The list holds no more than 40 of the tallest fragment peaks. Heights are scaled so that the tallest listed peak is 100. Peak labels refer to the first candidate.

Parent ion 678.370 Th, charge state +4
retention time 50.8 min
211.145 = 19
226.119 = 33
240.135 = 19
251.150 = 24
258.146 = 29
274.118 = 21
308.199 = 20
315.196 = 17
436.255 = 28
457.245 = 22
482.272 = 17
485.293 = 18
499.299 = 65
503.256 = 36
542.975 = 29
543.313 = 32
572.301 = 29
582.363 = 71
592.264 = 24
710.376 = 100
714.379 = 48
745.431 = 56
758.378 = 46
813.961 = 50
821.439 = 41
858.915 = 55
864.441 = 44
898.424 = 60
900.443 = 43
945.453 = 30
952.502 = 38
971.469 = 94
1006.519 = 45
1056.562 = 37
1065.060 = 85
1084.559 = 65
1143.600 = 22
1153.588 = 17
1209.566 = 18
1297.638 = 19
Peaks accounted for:
582.363,y5
745.431,y13 2+
813.961,y14 2+
542.975,y14 3+
1056.562,y19 2+
714.379,b6
900.443,b8
971.469,b9
1084.559,b10
952.502,b17 2+
1065.060,b19 2+
710.376,b19 3+
258.146,y2-NH3
1153.588,b21-NH3 2+
211.145,int(PL)
226.119,int(PQ)
251.150,int(IH)
308.199,int(PPL)
436.255,int(QPPL)
543.313,y14 3+ 13C
Proposed peptide: IDRLTDEGAIHVNDRVVPQPPLQK
P(correct): 0.90
Alternative assignments: none close
Mods: none; Explained intensity: 59%; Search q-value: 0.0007; Protein match: SEC24 homolog B, COPII coat complex component (Sec24b, Q80ZX0)
Likely also present: GNFGGSFAGSFGGAGGHAPGVAR (3+, m/z 678.99): y5 499.299, y9 821.439, y12 1006.519, y15 1297.638

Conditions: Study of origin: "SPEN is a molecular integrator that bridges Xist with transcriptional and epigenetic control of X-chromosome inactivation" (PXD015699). The sample was prepared from Mus musculus. Sample details: material: nuclear extract; extract: GFP-trap immunoprecipitate. The digesting enzyme was trypsin. Instrument: Q Exactive HF-X (fragmentation by HCD).